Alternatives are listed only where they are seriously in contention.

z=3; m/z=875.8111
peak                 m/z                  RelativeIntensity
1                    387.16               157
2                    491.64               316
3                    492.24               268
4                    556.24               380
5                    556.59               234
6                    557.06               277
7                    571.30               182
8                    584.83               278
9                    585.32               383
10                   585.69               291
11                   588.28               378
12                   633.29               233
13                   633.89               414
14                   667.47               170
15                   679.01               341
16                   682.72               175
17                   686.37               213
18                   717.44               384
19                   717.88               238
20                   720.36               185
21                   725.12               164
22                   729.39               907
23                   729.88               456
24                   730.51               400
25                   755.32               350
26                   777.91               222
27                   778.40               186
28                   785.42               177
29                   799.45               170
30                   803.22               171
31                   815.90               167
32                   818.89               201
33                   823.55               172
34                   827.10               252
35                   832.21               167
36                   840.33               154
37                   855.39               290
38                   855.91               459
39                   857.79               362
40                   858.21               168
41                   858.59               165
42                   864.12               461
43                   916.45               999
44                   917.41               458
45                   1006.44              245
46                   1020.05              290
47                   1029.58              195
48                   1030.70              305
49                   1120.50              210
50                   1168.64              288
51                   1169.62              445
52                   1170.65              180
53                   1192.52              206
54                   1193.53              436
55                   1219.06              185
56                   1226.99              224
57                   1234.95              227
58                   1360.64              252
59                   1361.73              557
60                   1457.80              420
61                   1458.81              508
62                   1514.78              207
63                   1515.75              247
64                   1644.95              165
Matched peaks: y8 at 916.45 | y13 2+ at 729.39 | b14 2+ at 855.91 | y8 iso1 at 917.41 | b20 2+ at 1169.62 | y13 at 1457.80 | b12 2+ at 717.44 | b8 2+ at 556.24 | b3 at 588.28 | b7 2+ at 491.64 | b9 at 1168.64 | b9 2+ at 584.83 | y12 at 1360.64 | b17 2+ at 1006.44 | b10 2+ at 633.29 | y6 at 686.37 | b19 2+ at 1120.50 | y14 at 1514.78 | y10 at 1192.52 | y9 at 1029.58 | b5-H2O at 778.40 | y13-H2O 2+ at 720.36 | y3 at 387.16
Proposed peptides:
1. [+304.2071]-LVAHAGEEGPPAYITEALDVLR: 99%
Monoisotopic mass: 2624.4135 Da | Error: -0.8 ppm | Organism: Streptomyces formicae | Measured neutral mass: 2624.411 Da | Residues the ladder does not order: L1-A3, H4-E7, P11-A12, T15-E16, L18-D19, L21-R22

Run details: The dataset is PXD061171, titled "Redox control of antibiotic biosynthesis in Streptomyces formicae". The material is from Streptomyces formicae. The study examines how the formicamycin biosynthetic gene cluster in Streptomyces formicae is regulated by its pathway-specific regulators, including the redox-sensitive MarR-family repressor ForJ. Whole-cell proteomics compared wild type with a forJ deletion mutant grown on solid medium, using TMT16plex multiplexing with high-pH reversed-phase fractionation. Sample details: material: whole-cell biomass; medium: SFM agar; time: 5 days growth. Proteolytic enzyme: trypsin. The mass spectrometer used was Orbitrap Eclipse, with CID as the fragmentation method. The fragment scans are low resolution (about ±0.5 m/z).